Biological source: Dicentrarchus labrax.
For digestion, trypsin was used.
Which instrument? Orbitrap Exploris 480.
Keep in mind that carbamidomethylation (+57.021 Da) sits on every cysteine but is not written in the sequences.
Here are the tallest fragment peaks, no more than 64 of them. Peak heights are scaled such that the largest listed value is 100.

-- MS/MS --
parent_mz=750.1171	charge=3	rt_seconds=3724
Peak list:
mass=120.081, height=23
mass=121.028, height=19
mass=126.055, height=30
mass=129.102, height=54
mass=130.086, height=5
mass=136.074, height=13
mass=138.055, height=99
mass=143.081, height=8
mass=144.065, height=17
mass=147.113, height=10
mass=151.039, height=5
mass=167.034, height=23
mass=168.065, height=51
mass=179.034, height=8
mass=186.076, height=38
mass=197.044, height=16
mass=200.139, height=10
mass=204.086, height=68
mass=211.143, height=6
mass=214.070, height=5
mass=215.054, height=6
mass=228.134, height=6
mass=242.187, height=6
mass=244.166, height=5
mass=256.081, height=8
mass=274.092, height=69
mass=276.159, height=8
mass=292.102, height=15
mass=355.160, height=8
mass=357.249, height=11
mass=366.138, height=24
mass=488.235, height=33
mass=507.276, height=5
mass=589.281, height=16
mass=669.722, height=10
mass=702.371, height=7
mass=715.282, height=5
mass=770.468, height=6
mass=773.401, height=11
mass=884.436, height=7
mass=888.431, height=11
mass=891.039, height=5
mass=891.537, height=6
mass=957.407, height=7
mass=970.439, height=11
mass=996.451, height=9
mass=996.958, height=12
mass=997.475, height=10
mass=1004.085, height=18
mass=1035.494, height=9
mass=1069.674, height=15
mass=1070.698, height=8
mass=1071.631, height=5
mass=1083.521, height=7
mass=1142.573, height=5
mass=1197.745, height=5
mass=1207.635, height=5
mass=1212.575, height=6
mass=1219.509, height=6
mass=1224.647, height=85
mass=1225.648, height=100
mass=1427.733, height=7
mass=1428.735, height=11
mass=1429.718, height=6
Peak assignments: {"242.187": "b_2", "669.722": "y_17^3", "770.468": "y_13^2", "891.039": "y_15^2", "891.537": "y_15^2+i", "1004.085": "y_17^2", "1069.674": "y_9", "1197.745": "y_10"}
Proposed peptide: LKPEQITQIQPQKLTLTLR (90%)
PTMs: none | Chemical formula: C101H178N28O29 | Monoisotopic mass: 2247.3315 Da | Precursor mass error: -0.9 ppm | Intensity explained: 6% | Backbone bonds with an ion: 5 of 18 | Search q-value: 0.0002 | Neutral mass: 2247.329 Da